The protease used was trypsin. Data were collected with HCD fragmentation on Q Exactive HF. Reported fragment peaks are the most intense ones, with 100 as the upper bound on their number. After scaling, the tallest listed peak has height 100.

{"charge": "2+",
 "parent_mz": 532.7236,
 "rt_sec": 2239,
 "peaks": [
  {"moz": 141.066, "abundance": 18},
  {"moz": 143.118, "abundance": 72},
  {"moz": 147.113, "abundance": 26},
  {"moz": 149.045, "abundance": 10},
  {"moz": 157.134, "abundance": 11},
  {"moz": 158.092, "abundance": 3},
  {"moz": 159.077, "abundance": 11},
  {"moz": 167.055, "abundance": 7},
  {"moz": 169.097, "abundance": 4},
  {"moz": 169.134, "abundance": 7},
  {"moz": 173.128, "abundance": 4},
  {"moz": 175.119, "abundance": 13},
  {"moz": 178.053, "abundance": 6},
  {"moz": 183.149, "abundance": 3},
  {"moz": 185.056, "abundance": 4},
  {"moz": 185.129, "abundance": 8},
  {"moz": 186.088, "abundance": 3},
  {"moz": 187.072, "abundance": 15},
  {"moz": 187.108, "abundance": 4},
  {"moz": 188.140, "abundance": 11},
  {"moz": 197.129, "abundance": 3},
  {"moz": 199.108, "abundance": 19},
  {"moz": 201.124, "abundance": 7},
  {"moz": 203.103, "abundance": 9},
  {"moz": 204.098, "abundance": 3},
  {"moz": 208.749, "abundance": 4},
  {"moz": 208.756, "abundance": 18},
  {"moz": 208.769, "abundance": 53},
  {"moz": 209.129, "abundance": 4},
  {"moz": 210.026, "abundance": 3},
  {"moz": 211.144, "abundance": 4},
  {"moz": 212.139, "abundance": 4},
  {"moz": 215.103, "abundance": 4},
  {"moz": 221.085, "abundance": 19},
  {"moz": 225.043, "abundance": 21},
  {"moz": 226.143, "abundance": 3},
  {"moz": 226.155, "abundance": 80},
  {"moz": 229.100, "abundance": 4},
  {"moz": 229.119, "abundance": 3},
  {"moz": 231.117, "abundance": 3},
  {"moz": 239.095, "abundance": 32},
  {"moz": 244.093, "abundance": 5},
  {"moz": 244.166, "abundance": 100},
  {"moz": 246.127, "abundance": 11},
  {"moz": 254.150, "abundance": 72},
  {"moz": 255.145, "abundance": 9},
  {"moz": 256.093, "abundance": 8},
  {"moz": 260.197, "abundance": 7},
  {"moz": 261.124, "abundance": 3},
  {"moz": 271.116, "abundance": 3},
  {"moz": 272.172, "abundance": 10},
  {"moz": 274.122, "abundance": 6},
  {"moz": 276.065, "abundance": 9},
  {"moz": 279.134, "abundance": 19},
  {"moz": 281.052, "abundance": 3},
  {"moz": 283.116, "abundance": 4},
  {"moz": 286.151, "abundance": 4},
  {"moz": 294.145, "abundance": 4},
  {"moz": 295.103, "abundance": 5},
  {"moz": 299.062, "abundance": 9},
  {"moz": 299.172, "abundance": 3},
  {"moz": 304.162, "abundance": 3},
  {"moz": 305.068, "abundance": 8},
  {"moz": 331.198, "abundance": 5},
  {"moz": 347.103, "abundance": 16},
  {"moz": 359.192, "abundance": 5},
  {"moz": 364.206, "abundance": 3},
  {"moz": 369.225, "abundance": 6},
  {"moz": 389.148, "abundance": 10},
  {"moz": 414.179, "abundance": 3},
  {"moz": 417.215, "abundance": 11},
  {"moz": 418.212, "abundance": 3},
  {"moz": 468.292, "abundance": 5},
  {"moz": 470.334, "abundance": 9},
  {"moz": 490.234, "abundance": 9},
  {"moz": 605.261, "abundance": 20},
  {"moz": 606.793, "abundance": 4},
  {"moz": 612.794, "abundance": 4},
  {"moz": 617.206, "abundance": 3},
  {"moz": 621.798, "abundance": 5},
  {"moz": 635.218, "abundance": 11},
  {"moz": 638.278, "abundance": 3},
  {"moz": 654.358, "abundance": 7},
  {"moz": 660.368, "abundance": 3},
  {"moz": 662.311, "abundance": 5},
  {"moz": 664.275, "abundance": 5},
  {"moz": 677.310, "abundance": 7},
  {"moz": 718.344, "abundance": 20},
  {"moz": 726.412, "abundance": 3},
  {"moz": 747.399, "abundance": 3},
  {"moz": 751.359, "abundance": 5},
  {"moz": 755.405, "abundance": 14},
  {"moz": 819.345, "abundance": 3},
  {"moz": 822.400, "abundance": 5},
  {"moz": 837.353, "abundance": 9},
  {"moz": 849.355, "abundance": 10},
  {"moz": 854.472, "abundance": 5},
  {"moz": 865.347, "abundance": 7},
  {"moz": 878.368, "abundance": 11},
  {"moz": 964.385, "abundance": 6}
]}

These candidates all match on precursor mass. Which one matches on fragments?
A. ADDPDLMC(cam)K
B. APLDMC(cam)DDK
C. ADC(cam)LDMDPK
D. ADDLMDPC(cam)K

(C)
b and y ions that find a matching peak: 3 for A, 2 for B, 9 for C and 3 for D.

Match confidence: high
Identified fragments: [(147.113, "y1"), (159.077, "a2"), (187.072, "b2"), (226.155, "y2-H2O"), (244.166, "y2"), (347.103, "b3"), (359.192, "y3"), (389.148, "internal-DC(cam)L"), (490.234, "y4"), (605.261, "y5"), (718.344, "y6"), (878.368, "y7")]